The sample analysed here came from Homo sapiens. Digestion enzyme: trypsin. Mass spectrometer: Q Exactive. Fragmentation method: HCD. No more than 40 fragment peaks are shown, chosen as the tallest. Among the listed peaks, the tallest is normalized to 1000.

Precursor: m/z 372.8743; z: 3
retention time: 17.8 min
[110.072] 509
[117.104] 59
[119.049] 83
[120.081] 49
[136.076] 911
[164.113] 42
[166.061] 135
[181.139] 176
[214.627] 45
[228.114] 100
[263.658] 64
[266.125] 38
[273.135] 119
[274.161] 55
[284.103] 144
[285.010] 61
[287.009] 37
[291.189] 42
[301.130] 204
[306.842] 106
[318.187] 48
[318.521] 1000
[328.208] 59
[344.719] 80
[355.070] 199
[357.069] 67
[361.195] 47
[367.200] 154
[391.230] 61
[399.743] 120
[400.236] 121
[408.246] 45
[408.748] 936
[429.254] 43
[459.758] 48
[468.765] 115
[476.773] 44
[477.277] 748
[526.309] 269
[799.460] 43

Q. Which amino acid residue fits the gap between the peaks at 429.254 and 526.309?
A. Delta = 97.055; match: proline (P) (residue mass 97.053).

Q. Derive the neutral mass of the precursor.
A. 1115.601 Da, obtained as 3 × (m/z − 1.00728).

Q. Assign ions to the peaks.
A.
- y1, 181.139
- y2, 328.208
- y3, 429.254
- y4, 526.309
- y4(2+), 263.658
- y5(2+), 344.719
- y6(2+), 408.748
- y7(2+), 477.277
- y7(3+), 318.521
- b2, 301.130
- y1-17, 164.113
- y6-17, 799.460
- y6-18(2+), 399.743
- y6-17(2+), 400.236
- y7-17(2+), 468.765
- a2, 273.135
- parent-17(3+), 367.200
- HQ internal, 266.125
- QR(+6) internal, 291.189
- imm. H, 110.072
- imm. F, 120.081
- imm. Y, 136.076

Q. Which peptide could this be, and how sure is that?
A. YHQR(+6)PTFR(+6), probability 99%